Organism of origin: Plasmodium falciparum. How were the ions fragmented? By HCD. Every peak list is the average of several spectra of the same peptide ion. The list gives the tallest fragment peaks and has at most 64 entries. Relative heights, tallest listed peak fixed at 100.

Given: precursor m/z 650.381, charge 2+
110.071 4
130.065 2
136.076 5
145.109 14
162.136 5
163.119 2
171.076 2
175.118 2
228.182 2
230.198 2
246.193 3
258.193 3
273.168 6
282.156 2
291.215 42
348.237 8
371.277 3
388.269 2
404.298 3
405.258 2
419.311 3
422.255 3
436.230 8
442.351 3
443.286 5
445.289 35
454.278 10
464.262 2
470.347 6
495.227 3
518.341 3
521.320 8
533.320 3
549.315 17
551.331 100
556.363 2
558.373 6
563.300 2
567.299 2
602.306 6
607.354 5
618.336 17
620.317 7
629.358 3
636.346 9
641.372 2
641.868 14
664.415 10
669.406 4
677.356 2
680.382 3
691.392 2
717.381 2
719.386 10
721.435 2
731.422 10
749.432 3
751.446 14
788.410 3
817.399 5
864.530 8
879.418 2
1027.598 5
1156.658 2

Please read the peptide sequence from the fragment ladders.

For precursor m/z 650.381 and charge 2+: neutral mass 1298.747 Da.

Starting from water plus a proton (19.018), the y series reads from the C-terminus:
y1 291.215: +272.197 = K(+144.10)
y2 454.278: +163.063 = Y
y3 551.331: +97.053 = P
y4 664.415: +113.084 = L/I
y5 751.446: +87.031 = S
y6 864.530: +113.084 = L/I
y7 1027.598: +163.068 = Y
Step from the final y ion to the whole peptide (MH+): 272.16 = Q with the terminal +144.10

b ladder (N-terminus first), start = proton (1.007):
b1 273.168: +272.161 = Q with the terminal +144.10
b2 436.230: +163.062 = Y
b3 549.315: +113.085 = L/I
b4 636.346: +87.031 = S
b5 749.432: +113.086 = L/I
How far from the last b ion to MH+ minus water? 532.31 = a gap (residues unknown)

Answer: the peptide is (itraq4)-QYLSLPYK(itraq4), with calculated mass 1298.748 Da. The masses do not tell L from I, so that choice is not read from the ladders.

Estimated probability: 99%
Fragment ions: y3 at 551.331, y1 at 291.215, b4-H2O at 618.336, b3 at 549.315, y5 at 751.446, p-NH3++ at 641.868, tag ion at 145.109, y2 at 454.278, y4 at 664.415, b5-H2O at 731.422, b4 at 636.346, a3 at 521.320, y6 at 864.530, b2 at 436.230, b1 at 273.168, imm Y at 136.076, y7 at 1027.598, b5 at 749.432, y3-H2O at 533.320, p-H2O++ at 641.372, a5 at 721.435